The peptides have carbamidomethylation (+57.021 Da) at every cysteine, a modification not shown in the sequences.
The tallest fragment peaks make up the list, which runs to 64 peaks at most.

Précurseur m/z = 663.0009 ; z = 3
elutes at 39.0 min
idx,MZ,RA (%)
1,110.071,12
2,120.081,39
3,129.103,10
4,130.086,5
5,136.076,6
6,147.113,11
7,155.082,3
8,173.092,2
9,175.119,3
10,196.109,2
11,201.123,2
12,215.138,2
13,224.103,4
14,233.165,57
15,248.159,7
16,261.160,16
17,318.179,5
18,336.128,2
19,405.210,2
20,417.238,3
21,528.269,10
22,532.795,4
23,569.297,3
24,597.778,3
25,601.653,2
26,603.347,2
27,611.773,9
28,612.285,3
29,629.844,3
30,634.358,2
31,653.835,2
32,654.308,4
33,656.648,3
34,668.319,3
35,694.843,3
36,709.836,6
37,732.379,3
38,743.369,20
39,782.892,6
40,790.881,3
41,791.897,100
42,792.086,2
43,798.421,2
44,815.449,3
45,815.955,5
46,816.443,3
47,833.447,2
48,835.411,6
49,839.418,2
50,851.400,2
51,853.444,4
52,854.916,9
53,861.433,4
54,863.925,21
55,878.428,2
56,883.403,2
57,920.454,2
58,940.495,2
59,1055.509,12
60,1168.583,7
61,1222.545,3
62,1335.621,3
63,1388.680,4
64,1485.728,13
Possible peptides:
  FIGSPPGYIGHEEGGQLTK (confidence 0.99)
Modifications: none
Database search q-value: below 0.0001
From protein: Mitochondrial disaggregase (Clpb, Q60649)
Position in protein: 393-411
Protein's organism: Mus musculus
Measured neutral mass: 1985.981 Da
Residues the ladder does not order: G7-Y8, G10-H11, G14-L17
Fragment annotation:
110.071  immonium H
120.081  immonium F
129.103  y1-H2O
130.086  y1-NH3
136.076  immonium Y
147.113  y1
155.082  int. PG
215.138  int. LT
233.165  a2
248.159  y2
261.160  b2
318.179  b3
405.210  b4
528.269  y10^2+
603.347  y6
694.843  y13^2+
732.379  y7
743.369  y14^2+
782.892  y15-H2O^2+
791.897  y15^2+
835.411  y16^2+
854.916  y17-H2O^2+
861.433  y8
863.925  y17^2+
920.454  y18^2+
1055.509  y10
1168.583  y11
1388.680  y13
1485.728  y14

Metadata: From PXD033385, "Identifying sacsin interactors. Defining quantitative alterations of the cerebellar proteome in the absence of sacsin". Species in the dataset: Homo sapiens and Mus musculus. The sample: strain: C57BL/6; material: cerebellum; genotype: Sacs knockout; extract: whole tissue lysate (8 M urea); method: Orbitrap Exploris 480. Proteolysis: trypsin. These are HCD spectra.